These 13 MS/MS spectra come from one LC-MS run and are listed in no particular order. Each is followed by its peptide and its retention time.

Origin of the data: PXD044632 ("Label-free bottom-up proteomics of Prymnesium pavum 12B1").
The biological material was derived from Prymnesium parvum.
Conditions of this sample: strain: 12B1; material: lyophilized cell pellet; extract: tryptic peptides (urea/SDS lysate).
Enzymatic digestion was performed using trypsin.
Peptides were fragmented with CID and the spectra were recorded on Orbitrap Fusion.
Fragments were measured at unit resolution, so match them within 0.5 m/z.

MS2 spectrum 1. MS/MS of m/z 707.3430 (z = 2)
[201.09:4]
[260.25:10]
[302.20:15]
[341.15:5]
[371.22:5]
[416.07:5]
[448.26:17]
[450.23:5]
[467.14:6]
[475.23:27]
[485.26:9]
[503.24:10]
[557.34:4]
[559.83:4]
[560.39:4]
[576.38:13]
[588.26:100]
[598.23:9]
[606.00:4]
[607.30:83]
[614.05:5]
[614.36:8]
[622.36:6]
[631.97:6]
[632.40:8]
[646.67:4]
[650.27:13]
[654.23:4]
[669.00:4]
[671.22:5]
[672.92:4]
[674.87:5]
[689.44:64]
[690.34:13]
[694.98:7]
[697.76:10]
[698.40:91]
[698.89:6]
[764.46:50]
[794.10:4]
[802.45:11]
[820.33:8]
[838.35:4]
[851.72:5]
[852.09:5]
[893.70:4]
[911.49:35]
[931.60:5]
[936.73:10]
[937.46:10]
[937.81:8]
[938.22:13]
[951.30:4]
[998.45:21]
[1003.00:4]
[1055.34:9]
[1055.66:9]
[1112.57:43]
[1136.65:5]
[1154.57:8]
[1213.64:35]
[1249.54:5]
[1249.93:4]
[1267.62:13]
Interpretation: SLTGGSFGMQGMLK (prob. 0.99)
Interpreted peaks:
| m/z | ion |
|---|---|
| 260.25 | y2 |
| 448.26 | y4 |
| 576.38 | y5 |
| 764.46 | y7 |
| 911.49 | y8 |
| 998.45 | y9 |
| 1055.66 | y10 |
| 1112.57 | y11 |
| 1213.64 | y12 |
| 607.30 | y12++ |
| 201.09 | b2 |
| 302.20 | b3 |
| 503.24 | b6 |
| 650.27 | b7 |
| 838.35 | b9 |
| 1154.57 | b12 |
| 1267.62 | b13 |
| 689.44 | y6-H2O |
| 341.15 | b4-H2O |
| 485.26 | b6-H2O |
| 632.40 | b7-H2O |
| 820.33 | b9-H2O |
| 1136.65 | b12-H2O |
| 1249.54 | b13-H2O |
| 475.23 | a6 |
| 622.36 | a7 |
| 698.40 | prec-H2O++ |
Retention time: 87.2 min

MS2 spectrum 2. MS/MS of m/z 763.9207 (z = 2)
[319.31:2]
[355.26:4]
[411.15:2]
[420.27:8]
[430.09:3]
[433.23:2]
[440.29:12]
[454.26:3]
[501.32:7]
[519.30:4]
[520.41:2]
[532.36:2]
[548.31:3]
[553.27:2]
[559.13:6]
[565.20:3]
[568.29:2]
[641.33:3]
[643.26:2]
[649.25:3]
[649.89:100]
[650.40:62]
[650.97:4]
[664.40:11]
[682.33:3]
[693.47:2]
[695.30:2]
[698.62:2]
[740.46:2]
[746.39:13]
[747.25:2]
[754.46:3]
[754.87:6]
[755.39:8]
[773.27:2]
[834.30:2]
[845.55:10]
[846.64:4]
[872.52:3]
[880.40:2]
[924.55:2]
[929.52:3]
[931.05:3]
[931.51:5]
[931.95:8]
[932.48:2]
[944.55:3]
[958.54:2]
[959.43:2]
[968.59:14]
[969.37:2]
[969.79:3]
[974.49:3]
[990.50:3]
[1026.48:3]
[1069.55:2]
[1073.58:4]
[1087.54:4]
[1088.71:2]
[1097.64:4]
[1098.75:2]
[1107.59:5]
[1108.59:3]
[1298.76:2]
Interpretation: EVPQEVVNIVTTAK (prob. 0.99)
Interpreted peaks:
| m/z | ion |
|---|---|
| 420.27 | y4 |
| 519.30 | y5 |
| 746.39 | y7 |
| 845.55 | y8 |
| 944.55 | y9 |
| 1073.58 | y10 |
| 1298.76 | y12 |
| 649.89 | y12++ |
| 454.26 | b4 |
| 682.33 | b6 |
| 1107.59 | b10 |
| 501.32 | y5-H2O |
| 565.20 | b5-H2O |
| 664.40 | b6-H2O |
| 990.50 | b9-H2O |
| 754.87 | prec-H2O++ |
| 747.25 | y7 isotope |
| 846.64 | y8 isotope |
| 1108.59 | b10 isotope |
Retention time: 88.6 min

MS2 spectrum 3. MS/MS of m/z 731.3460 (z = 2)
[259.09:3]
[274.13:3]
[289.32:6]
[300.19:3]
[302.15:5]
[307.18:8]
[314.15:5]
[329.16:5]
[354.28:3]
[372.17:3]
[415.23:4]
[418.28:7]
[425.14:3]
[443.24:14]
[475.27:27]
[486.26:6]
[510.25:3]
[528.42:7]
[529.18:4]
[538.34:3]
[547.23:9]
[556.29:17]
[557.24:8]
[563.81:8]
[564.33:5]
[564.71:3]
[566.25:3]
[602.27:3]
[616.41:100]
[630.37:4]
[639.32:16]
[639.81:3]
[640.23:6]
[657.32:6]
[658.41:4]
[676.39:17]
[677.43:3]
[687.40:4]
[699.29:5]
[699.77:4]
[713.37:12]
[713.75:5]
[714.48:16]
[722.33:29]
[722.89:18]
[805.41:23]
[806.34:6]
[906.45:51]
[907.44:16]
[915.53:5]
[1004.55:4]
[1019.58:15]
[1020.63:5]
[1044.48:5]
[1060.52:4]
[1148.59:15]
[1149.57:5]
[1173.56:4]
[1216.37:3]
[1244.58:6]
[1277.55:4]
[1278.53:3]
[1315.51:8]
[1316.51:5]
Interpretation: LAEELTEEEEAAK (prob. 0.99)
Interpreted peaks:
| m/z | ion |
|---|---|
| 289.32 | y3 |
| 418.28 | y4 |
| 547.23 | y5 |
| 676.39 | y6 |
| 805.41 | y7 |
| 906.45 | y8 |
| 1019.58 | y9 |
| 510.25 | y9++ |
| 1148.59 | y10 |
| 1277.55 | y11 |
| 314.15 | b3 |
| 443.24 | b4 |
| 556.29 | b5 |
| 657.32 | b6 |
| 915.53 | b8 |
| 1044.48 | b9 |
| 1173.56 | b10 |
| 1244.58 | b11 |
| 1315.51 | b12 |
| 538.34 | b5-H2O |
| 415.23 | a4 |
| 528.42 | a5 |
| 639.32 | y11++ or b6-H2O |
| 722.33 | prec-H2O++ |
| 557.24 | b5 isotope |
| 677.43 | y6 isotope |
| 806.34 | y7 isotope |
| 907.44 | y8 isotope |
| 1020.63 | y9 isotope |
| 1149.57 | y10 isotope |
| 1278.53 | y11 isotope |
| 1316.51 | b12 isotope |
Retention time: 57.0 min

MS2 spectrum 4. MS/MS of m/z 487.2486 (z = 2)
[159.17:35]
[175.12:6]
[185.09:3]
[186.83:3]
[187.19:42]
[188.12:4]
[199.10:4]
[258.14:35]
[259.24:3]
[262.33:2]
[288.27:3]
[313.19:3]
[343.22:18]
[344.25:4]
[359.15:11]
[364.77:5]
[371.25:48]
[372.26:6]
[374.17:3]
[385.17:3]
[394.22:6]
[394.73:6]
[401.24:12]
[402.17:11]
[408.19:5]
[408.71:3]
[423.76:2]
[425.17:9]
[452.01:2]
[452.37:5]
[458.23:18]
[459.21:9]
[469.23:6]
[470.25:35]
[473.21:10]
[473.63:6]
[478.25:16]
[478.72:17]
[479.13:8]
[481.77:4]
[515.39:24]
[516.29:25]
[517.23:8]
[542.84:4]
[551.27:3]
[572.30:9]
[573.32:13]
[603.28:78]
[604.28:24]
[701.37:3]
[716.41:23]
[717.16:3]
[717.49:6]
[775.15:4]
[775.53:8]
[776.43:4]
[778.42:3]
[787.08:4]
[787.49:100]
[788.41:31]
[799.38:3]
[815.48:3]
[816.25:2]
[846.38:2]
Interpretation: SVAISDPER (prob. 0.99)
Interpreted peaks:
| m/z | ion |
|---|---|
| 175.12 | y1 |
| 401.24 | y3 |
| 516.29 | y4 |
| 603.28 | y5 |
| 716.41 | y6 |
| 787.49 | y7 |
| 394.22 | y7++ |
| 187.19 | b2 |
| 258.14 | b3 |
| 371.25 | b4 |
| 458.23 | b5 |
| 573.32 | b6 |
| 799.38 | b8 |
| 159.17 | a2 |
| 343.22 | a4 |
| 478.25 | prec-H2O++ |
| 372.26 | b4 isotope |
| 517.23 | y4 isotope |
| 604.28 | y5 isotope |
| 788.41 | y7 isotope |
Retention time: 32.6 min

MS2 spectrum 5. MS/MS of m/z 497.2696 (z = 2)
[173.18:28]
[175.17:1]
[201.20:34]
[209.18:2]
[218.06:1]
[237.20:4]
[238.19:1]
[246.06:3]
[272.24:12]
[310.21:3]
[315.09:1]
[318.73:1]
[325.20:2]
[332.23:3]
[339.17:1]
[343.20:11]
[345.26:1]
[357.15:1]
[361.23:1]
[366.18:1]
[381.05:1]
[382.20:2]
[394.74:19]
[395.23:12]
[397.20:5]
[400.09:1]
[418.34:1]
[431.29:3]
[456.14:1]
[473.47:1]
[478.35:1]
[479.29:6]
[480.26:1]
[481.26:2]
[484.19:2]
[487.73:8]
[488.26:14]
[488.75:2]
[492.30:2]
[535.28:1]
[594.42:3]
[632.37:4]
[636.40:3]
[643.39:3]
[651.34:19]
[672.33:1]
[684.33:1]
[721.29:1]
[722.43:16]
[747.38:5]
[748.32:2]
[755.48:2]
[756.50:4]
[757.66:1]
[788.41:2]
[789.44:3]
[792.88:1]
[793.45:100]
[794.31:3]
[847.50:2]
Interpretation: TVAAGVNAYK (prob. 0.99)
Interpreted peaks:
| m/z | ion |
|---|---|
| 310.21 | y2 |
| 594.42 | y5 |
| 651.34 | y6 |
| 722.43 | y7 |
| 793.45 | y8 |
| 397.20 | y8++ |
| 201.20 | b2 |
| 272.24 | b3 |
| 343.20 | b4 |
| 481.26 | b6-H2O |
| 173.18 | a2 |
| 488.26 | prec-H2O++ |
| 794.31 | y8 isotope |
Retention time: 31.5 min

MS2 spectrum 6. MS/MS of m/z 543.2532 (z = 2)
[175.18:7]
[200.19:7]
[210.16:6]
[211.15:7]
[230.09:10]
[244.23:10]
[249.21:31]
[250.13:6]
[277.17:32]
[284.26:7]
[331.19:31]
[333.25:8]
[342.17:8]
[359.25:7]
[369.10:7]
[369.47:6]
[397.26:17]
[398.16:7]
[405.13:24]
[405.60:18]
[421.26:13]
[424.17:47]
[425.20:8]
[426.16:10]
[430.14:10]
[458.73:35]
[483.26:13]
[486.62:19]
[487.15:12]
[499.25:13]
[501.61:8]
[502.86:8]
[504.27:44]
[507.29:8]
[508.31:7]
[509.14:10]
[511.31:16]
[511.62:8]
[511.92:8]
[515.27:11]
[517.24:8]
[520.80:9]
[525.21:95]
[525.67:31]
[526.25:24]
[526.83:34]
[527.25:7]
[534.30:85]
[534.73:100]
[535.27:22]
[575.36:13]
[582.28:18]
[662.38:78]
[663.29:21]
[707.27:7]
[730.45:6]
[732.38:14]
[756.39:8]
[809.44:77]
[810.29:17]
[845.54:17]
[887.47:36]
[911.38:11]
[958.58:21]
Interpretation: IYM[Oxidation]SANSGAR (prob. 0.99)
Interpreted peaks:
| m/z | ion |
|---|---|
| 175.18 | y1 |
| 504.27 | y5 |
| 575.36 | y6 |
| 662.38 | y7 |
| 809.44 | y8 |
| 405.13 | y8++ |
| 277.17 | b2 |
| 424.17 | b3 |
| 511.31 | b4 |
| 582.28 | b5 |
| 911.38 | b9 |
| 249.21 | a2 |
| 483.26 | a4 |
| 534.73 | prec-H2O++ |
| 425.20 | b3 isotope |
| 663.29 | y7 isotope |
| 810.29 | y8 isotope |
Retention time: 14.7 min

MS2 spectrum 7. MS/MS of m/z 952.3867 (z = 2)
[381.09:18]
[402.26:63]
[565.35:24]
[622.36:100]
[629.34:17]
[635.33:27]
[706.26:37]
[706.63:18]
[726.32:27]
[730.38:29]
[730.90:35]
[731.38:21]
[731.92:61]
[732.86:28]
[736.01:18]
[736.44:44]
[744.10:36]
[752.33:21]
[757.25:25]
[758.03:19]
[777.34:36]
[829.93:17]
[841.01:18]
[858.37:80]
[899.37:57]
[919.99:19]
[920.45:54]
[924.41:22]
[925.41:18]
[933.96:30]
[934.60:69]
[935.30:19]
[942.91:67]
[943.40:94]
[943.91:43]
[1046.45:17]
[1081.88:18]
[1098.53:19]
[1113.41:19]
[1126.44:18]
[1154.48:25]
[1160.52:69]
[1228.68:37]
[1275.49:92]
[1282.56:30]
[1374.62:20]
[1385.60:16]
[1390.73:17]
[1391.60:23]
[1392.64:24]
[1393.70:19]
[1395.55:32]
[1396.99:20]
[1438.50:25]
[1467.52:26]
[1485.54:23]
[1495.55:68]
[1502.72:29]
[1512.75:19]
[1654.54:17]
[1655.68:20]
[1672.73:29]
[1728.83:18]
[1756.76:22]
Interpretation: MGGYGYDNM[Oxidation]YNGYGLGR (prob. 0.99)
Interpreted peaks:
| m/z | ion |
|---|---|
| 402.26 | y4 |
| 565.35 | y5 |
| 622.36 | y6 |
| 736.44 | y7 |
| 899.37 | y8 |
| 1046.45 | y9 |
| 1160.52 | y10 |
| 1275.49 | y11 |
| 1438.50 | y12 |
| 1495.55 | y13 |
| 829.93 | y14++ |
| 629.34 | b6 |
| 744.10 | b7 |
| 858.37 | b8 |
| 1282.56 | b11 |
| 1502.72 | b13 |
| 1672.73 | b15 |
| 726.32 | b7-H2O |
| 1485.54 | b13-NH3 |
| 1654.54 | b15-H2O |
| 1655.68 | b15-NH3 |
| 381.09 | a4 |
| 943.40 | prec-H2O++ |
Retention time: 79.0 min

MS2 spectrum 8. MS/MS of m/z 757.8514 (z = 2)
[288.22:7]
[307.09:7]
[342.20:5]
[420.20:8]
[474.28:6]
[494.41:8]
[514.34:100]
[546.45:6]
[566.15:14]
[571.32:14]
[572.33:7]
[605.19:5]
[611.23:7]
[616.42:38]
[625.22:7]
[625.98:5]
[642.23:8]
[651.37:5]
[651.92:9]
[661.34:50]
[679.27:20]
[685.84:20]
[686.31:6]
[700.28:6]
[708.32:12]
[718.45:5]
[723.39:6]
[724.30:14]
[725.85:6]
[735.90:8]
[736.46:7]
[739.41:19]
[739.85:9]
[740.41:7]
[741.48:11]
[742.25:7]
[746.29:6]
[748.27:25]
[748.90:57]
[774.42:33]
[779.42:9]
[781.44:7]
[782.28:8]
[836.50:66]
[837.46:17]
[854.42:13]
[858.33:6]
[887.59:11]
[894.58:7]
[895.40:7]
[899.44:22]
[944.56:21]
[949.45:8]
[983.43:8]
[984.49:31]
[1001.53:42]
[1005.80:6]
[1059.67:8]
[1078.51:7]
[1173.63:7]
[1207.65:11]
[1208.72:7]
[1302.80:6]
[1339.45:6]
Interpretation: FC[Carbamidomethyl]EEIGYPVIC[Carbamidomethyl]K (prob. 0.99)
Interpreted peaks:
| m/z | ion |
|---|---|
| 307.09 | y2 |
| 616.42 | y5 |
| 779.42 | y6 |
| 836.50 | y7 |
| 949.45 | y8 |
| 1207.65 | y10 |
| 566.15 | b4 |
| 679.27 | b5 |
| 736.46 | b6 |
| 899.44 | b7 |
| 661.34 | b5-H2O |
| 718.45 | b6-H2O |
| 651.37 | a5 |
| 708.32 | a6 |
| 748.90 | prec-H2O++ |
| 837.46 | y7 isotope |
Retention time: 84.2 min

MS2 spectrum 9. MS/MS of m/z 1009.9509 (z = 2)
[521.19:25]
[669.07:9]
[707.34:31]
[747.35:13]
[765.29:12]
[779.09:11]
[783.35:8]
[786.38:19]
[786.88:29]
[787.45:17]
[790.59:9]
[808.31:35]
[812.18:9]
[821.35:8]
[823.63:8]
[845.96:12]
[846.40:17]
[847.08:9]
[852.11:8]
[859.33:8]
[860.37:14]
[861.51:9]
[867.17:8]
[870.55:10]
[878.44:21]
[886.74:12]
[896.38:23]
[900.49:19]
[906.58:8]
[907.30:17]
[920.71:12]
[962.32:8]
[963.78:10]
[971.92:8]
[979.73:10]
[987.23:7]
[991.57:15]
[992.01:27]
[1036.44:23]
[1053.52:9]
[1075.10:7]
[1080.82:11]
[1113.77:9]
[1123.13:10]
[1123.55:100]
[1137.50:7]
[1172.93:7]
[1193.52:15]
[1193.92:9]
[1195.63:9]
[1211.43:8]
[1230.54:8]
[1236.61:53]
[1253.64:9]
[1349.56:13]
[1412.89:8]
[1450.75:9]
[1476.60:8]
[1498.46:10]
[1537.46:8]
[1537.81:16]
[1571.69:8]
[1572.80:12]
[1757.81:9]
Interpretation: TC[Carbamidomethyl]GYSTLISEVTGEC[Carbamidomethyl]VDK (prob. 0.99)
Interpreted peaks:
| m/z | ion |
|---|---|
| 521.19 | y4 |
| 707.34 | y6 |
| 808.31 | y7 |
| 907.30 | y8 |
| 1036.44 | y9 |
| 1123.55 | y10 |
| 1236.61 | y11 |
| 1349.56 | y12 |
| 1450.75 | y13 |
| 1537.81 | y14 |
| 783.35 | b7 |
| 896.38 | b8 |
| 1211.43 | b11 |
| 1498.46 | b14 |
| 765.29 | b7-H2O |
| 878.44 | b8-H2O |
| 1193.52 | b11-H2O |
| 1757.81 | y16 or b16 |
Retention time: 101.8 min

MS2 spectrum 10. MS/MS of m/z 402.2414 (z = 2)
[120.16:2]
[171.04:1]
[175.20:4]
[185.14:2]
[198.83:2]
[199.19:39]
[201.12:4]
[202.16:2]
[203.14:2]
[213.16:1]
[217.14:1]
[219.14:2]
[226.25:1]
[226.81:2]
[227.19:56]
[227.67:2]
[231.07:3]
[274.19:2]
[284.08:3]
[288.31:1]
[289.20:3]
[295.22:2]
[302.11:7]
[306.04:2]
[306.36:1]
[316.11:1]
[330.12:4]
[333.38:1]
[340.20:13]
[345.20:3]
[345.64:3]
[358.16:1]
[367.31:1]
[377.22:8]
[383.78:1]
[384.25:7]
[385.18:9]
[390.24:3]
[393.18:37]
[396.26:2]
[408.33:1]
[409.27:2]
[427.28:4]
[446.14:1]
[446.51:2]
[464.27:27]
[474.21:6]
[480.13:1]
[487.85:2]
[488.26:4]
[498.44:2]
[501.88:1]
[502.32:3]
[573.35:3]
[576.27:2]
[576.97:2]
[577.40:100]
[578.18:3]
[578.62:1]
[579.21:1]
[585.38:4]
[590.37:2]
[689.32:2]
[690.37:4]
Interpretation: LLLSAMR (prob. 0.99)
Interpreted peaks:
| m/z | ion |
|---|---|
| 175.20 | y1 |
| 377.22 | y3 |
| 464.27 | y4 |
| 577.40 | y5 |
| 690.37 | y6 |
| 227.19 | b2 |
| 340.20 | b3 |
| 427.28 | b4 |
| 498.44 | b5 |
| 409.27 | b4-H2O |
| 199.19 | a2 |
| 393.18 | prec-H2O++ |
Retention time: 64.2 min

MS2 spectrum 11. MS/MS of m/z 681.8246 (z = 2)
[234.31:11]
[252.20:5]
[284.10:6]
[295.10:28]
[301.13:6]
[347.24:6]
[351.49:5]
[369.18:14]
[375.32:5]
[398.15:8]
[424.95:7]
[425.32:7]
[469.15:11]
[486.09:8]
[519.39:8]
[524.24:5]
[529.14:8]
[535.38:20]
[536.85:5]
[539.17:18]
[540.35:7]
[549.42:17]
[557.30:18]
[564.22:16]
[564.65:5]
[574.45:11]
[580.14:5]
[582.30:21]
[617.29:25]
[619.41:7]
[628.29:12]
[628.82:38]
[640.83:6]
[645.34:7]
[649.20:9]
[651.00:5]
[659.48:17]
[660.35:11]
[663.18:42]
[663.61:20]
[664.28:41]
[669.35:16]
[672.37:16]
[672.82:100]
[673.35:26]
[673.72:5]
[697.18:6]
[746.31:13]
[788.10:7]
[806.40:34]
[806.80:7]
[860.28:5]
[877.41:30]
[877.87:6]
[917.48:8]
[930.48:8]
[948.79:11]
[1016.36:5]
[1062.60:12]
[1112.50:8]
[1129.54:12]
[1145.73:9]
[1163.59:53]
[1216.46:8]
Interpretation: AQTNAAEQSDLSK (prob. 0.99)
Interpreted peaks:
| m/z | ion |
|---|---|
| 234.31 | y2 |
| 347.24 | y3 |
| 549.42 | y5 |
| 806.40 | y7 |
| 877.41 | y8 |
| 1062.60 | y10 |
| 1163.59 | y11 |
| 582.30 | y11++ |
| 301.13 | b3 |
| 557.30 | b6 |
| 1016.36 | b10 |
| 1129.54 | b11 |
| 1216.46 | b12 |
| 930.48 | y9-H2O |
| 284.10 | b3-NH3 |
| 398.15 | b4-NH3 |
| 469.15 | b5-NH3 |
| 669.35 | b7-NH3 |
| 1112.50 | b11-NH3 |
| 672.82 | prec-H2O++ |
Retention time: 20.0 min

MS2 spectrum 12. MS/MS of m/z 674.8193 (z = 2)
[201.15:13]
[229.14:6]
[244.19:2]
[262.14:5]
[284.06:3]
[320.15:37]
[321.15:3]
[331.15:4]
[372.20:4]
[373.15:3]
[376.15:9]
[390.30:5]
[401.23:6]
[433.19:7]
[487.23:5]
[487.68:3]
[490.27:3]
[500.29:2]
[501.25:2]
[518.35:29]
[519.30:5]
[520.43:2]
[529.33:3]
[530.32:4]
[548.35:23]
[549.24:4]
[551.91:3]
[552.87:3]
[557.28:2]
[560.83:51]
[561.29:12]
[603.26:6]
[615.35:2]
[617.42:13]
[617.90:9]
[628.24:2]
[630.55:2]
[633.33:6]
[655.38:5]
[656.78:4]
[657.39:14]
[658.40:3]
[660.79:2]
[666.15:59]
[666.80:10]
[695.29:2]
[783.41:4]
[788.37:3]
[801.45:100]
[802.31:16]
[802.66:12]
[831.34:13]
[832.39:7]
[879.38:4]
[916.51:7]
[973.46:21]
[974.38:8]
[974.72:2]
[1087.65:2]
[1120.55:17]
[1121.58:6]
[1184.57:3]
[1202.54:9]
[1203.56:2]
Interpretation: DIFGDPADKQDK (prob. 0.99)
Interpreted peaks:
| m/z | ion |
|---|---|
| 262.14 | y2 |
| 390.30 | y3 |
| 518.35 | y4 |
| 633.33 | y5 |
| 801.45 | y7 |
| 401.23 | y7++ |
| 916.51 | y8 |
| 973.46 | y9 |
| 487.23 | y9++ |
| 1120.55 | y10 |
| 560.83 | y10++ |
| 617.42 | y11++ |
| 229.14 | b2 |
| 376.15 | b3 |
| 433.19 | b4 |
| 548.35 | b5 |
| 831.34 | b8 |
| 1087.65 | b10 |
| 1202.54 | b11 |
| 244.19 | y2-H2O |
| 372.20 | y3-H2O |
| 500.29 | y4-H2O |
| 501.25 | y4-NH3 |
| 615.35 | y5-H2O |
| 783.41 | y7-H2O |
| 530.32 | b5-H2O |
| 1184.57 | b11-H2O |
| 201.15 | a2 |
| 666.15 | prec-H2O++ |
| 666.80 | prec-NH3++ |
| 519.30 | y4 isotope |
| 549.24 | b5 isotope |
| 802.31 | y7 isotope |
| 832.39 | b8 isotope |
| 974.38 | y9 isotope |
| 1121.58 | y10 isotope |
| 1203.56 | b11 isotope |
Retention time: 47.9 min

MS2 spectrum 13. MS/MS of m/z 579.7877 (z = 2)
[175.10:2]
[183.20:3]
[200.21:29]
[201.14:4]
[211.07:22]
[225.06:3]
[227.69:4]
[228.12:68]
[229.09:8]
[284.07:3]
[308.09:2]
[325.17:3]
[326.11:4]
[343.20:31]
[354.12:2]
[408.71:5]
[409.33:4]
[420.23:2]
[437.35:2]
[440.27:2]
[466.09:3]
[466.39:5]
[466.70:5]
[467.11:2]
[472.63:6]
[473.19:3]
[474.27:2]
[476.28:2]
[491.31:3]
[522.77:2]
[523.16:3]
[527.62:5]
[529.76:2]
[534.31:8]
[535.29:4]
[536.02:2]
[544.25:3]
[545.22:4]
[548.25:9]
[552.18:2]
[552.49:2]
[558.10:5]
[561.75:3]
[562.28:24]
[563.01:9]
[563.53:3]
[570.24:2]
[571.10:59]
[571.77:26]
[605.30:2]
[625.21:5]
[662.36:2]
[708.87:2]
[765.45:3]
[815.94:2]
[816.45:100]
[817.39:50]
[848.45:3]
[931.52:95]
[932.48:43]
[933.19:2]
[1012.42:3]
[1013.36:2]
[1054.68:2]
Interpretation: NLDPNAGGSSVK (prob. 0.99)
Interpreted peaks:
| m/z | ion |
|---|---|
| 420.23 | y4 |
| 534.31 | y6 |
| 605.30 | y7 |
| 816.45 | y9 |
| 408.71 | y9++ |
| 931.52 | y10 |
| 466.39 | y10++ |
| 522.77 | y11++ |
| 228.12 | b2 |
| 343.20 | b3 |
| 440.27 | b4 |
| 625.21 | b6 |
| 1012.42 | b11 |
| 211.07 | b2-NH3 |
| 325.17 | b3-H2O |
| 326.11 | b3-NH3 |
| 200.21 | a2 |
| 571.10 | prec-H2O++ |
| 571.77 | prec-NH3++ |
| 817.39 | y9 isotope |
| 932.48 | y10 isotope |
| 1013.36 | b11 isotope |
Retention time: 25.9 min